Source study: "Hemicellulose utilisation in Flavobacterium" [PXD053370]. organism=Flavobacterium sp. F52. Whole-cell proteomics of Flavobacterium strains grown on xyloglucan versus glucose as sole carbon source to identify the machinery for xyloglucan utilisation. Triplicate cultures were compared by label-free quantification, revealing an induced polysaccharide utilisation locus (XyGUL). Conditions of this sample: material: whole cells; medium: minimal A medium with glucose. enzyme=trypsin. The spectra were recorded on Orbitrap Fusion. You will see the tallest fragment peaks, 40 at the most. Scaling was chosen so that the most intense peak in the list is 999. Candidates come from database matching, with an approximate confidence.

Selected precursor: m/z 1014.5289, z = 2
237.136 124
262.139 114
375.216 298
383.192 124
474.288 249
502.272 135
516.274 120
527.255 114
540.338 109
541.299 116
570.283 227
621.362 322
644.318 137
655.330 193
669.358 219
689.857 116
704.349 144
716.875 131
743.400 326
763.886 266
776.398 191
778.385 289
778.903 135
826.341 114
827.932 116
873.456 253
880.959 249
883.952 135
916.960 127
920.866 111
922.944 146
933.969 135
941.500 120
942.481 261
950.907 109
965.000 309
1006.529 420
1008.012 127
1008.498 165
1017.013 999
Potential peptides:
1. VPASFLQEHNNAVFVLDK | 90%
Calculated monoisotopic mass: 2027.0476 Da
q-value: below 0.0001
Residues the ladder does not order: P2-A3, S4-F5, L6-Q7, E8-V13, D17-K18
Peak assignments:
262.139 → y2
375.216 → y3
474.288 → y4
502.272 → b5
570.283 → y10-NH3 2+
621.362 → y5
704.349 → b13 2+
743.400 → b7
763.886 → y13 2+
880.959 → y15 2+
883.952 → b16 2+
965.000 → y17 2+